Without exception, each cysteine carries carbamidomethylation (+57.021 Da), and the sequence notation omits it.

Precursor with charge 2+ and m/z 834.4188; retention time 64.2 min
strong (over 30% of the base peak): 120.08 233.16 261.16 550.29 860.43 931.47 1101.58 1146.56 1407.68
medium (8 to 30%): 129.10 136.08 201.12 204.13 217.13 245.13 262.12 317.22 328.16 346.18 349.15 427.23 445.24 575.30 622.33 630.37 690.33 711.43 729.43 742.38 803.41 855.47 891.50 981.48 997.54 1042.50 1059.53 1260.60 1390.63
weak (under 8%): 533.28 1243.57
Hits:
#1 FIFNSQAGIDEELGK (99%)
Matched intensity: 65% | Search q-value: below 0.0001 | Protein: Kinase (SMACR_01035, A0A8S8ZUU4) | Position in protein: 234-248 | Organism: Sordaria macrospora | Precursor neutral mass: 1666.823 Da | Residues whose order the peaks leave open: F1-I2, G14-K15
Explained peaks:
* 233.16 = a2
* 120.08 = immonium F
* 860.43 = y8
* 931.47 = y9
* 261.16 = b2
* 1146.56 = y11
* 1407.68 = y13
* 690.33 = y6
* 1260.60 = y12
* 1042.50 = y10-NH3
* 575.30 = y5
* 204.13 = y2
* 262.12 = internal FN
* 317.22 = y3
* 129.10 = y1-H2O
* 803.41 = y7
* 1059.53 = y10
* 349.15 = internal FNS
* 1243.57 = y12-NH3

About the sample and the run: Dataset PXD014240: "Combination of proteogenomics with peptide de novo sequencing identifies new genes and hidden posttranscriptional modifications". In terms of species, the sample is from Sordaria macrospora. Experimental condition: strain: R19027 (wild type); genotype: wild type; genome: PRJNA391581; material: mycelium; time: 7 days; medium: BMM liquid medium; method: trypsin digestion, pH 8. Proteolysis: trypsin.